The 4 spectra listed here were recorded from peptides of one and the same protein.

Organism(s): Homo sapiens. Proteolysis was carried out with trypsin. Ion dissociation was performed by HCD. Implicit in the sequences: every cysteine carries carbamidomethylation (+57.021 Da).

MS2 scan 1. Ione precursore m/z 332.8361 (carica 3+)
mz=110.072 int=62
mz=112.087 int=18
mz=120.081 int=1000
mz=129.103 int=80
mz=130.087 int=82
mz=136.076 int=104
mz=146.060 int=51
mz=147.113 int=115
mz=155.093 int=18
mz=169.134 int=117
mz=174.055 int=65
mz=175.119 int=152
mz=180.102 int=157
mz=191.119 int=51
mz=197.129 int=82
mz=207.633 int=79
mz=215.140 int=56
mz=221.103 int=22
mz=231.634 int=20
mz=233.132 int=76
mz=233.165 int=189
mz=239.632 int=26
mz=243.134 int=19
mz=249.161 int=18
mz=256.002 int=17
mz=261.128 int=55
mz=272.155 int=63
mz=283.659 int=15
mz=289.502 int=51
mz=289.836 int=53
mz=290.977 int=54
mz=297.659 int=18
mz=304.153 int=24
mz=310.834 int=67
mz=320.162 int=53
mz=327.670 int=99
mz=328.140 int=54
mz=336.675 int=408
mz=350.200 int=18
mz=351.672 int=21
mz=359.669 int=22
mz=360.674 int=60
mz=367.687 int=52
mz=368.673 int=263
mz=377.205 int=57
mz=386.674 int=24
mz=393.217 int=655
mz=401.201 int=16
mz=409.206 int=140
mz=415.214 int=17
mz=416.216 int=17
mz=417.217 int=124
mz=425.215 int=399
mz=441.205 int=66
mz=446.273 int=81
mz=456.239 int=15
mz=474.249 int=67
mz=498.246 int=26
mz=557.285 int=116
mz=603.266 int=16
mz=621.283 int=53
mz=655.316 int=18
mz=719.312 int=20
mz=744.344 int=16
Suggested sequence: FLEEM(ox)RR
Probability: 99%
Annotated peaks: y_1 +R at 175.119, y_3(2+) +M(ox)R at 239.632, y_4(2+) +E at 304.153, y_5(2+) +E at 368.673, y_6(2+) +L at 425.215, y_3-CH4SO(2+) at 207.633, y_4-CH4SO(2+) at 272.155, y_5-NH3 at 719.312, y_5-CH4SO(2+) at 336.675, y_5-H2O(2+) at 359.669, y_6-CH4SO(2+) at 393.217, y_6-H2O(2+) at 416.216, a_2 at 233.165, R-NH3 immonium at 112.087, F immonium at 120.081

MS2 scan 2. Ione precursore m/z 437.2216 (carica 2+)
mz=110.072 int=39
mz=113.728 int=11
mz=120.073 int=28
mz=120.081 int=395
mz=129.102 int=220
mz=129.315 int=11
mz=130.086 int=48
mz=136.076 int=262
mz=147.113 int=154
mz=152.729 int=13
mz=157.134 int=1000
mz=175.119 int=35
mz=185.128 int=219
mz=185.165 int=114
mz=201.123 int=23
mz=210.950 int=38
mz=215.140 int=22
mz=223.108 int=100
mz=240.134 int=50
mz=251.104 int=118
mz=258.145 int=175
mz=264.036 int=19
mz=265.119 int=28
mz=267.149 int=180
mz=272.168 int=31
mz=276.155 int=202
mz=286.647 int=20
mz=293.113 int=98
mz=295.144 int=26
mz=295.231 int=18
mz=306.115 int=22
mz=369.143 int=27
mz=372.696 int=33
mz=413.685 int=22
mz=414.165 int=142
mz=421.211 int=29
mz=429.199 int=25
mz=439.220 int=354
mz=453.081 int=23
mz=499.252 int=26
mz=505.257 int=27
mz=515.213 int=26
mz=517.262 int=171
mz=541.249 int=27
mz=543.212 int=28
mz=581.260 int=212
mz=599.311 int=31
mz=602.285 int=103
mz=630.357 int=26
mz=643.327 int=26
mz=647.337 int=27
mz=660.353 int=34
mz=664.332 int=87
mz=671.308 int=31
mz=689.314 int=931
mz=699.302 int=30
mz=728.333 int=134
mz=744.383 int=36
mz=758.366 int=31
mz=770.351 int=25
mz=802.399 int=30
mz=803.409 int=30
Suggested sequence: ALSYYEK
Probability: 99%
Annotated peaks: y_1 +K at 147.113, y_2 +E at 276.155, y_3 +Y at 439.220, y_4 +Y at 602.285, y_5 +S at 689.314, y_6 +L at 802.399, b_2 +AL at 185.128, y_1-H2O at 129.102, y_1-NH3 at 130.086, y_2-H2O at 258.145, y_3-H2O at 421.211, y_5-H2O at 671.308, a_2 at 157.134, int LS at 201.123, int SY-CO at 223.108, int SY at 251.104, int YE-CO at 265.119, int YE at 293.113, int SYY at 414.165, int SYYE at 543.212, Y immonium at 136.076, y_6 isotope at 803.409

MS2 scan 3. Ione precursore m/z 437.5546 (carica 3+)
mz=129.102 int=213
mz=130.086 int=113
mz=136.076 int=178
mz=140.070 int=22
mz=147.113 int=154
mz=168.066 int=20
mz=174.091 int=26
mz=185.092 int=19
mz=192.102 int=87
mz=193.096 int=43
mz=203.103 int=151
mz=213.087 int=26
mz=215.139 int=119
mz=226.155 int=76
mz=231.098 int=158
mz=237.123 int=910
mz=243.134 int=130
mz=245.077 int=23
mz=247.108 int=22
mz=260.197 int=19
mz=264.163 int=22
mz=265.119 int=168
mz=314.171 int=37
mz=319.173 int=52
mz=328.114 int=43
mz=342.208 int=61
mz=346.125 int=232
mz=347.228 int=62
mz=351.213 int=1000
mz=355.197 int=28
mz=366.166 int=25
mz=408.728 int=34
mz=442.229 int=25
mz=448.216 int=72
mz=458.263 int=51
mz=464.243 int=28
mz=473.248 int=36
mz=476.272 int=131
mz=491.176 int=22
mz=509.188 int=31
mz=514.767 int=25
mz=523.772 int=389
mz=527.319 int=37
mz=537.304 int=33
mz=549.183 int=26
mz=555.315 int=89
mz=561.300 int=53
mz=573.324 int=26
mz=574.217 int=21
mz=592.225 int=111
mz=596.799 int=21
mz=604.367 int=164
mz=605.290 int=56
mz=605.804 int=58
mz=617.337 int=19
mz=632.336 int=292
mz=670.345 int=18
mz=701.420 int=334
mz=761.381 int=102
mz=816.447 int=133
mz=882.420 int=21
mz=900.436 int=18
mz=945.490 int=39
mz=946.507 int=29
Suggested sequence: TYTEDPKESIK
Probability: 99%
Annotated peaks: y_1 +K at 147.113, y_2 +I at 260.197, y_3 +S at 347.228, y_4 +E at 476.272, y_5 +K at 604.367, y_6 +P at 701.420, y_6(2+) at 351.213, y_7 +D at 816.447, y_7(2+) at 408.728, y_8 +E at 945.490, y_8(2+) at 473.248, y_9(2+) +T at 523.772, b_2 +TY at 265.119, b_3 +T at 366.166, y_1-H2O at 129.102, y_1-NH3 at 130.086, y_4-H2O at 458.263, y_6-H2O(2+) at 342.208, y_8-H2O(2+) at 464.243, y_9-H2O(2+) at 514.767, b_2-H2O at 247.108, b_5-H2O at 592.225, a_2 at 237.123, int DP-CO at 185.092, int TE-CO at 203.103, int DP at 213.087, int PK at 226.155, int TE at 231.098, int ED at 245.077, int TED-H2O at 328.114, int TED at 346.125, int PKE at 355.197, int PKES at 442.229, int YTED at 509.188, int PKESI at 555.315, Y immonium at 136.076

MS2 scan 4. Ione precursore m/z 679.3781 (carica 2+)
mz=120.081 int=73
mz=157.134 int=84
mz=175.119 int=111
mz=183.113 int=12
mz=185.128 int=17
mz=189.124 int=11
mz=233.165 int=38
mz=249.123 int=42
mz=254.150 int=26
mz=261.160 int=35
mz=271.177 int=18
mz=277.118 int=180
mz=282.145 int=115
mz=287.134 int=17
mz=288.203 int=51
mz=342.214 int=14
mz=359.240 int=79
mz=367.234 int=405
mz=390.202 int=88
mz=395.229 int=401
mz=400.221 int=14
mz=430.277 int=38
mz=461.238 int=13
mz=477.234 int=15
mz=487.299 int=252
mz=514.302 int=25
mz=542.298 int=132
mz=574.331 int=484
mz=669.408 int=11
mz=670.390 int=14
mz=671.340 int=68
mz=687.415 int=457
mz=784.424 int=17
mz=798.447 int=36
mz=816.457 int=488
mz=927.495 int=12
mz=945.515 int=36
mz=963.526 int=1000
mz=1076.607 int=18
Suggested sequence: (pyro)-QVAIFELSGAAIR
Probability: 99%
Annotated peaks: y_1 +R at 175.119, y_2 +I at 288.203, y_3 +A at 359.240, y_4 +A at 430.277, y_5 +G at 487.299, y_6 +S at 574.331, y_7 +L at 687.415, y_8 +E at 816.457, y_9 +F at 963.526, y_10 +I at 1076.607, b_3 +(pyro)-QVA at 282.145, b_4 +I at 395.229, b_5 +F at 542.298, b_6 +E at 671.340, b_7 +L at 784.424, y_2-NH3 at 271.177, y_3-NH3 at 342.214, y_7-H2O at 669.408, y_7-NH3 at 670.390, y_8-H2O at 798.447, y_8-NH3(2+) at 400.221, y_9-H2O at 945.515, a_2 at 183.113, a_3 at 254.150, a_4 at 367.234, a_5 at 514.302, int AI-CO at 157.134, int AI at 185.128, int IF-CO at 233.165, int FE-CO at 249.123, int IF at 261.160, int FE at 277.118, int SGAA at 287.134, int IFE at 390.202, int AIFE at 461.238, int FELS at 477.234, F immonium at 120.081

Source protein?
Intraflagellar transport protein 140 homolog (IFT140, Q96RY7).

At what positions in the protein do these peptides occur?
QVAIFELSGAAIR (463-475), ALSYYEK (920-926), TYTEDPKESIK (1348-1358), FLEEMRR (1398-1404).

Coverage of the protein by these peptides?
Together they cover 38 out of 1462 residues (3%).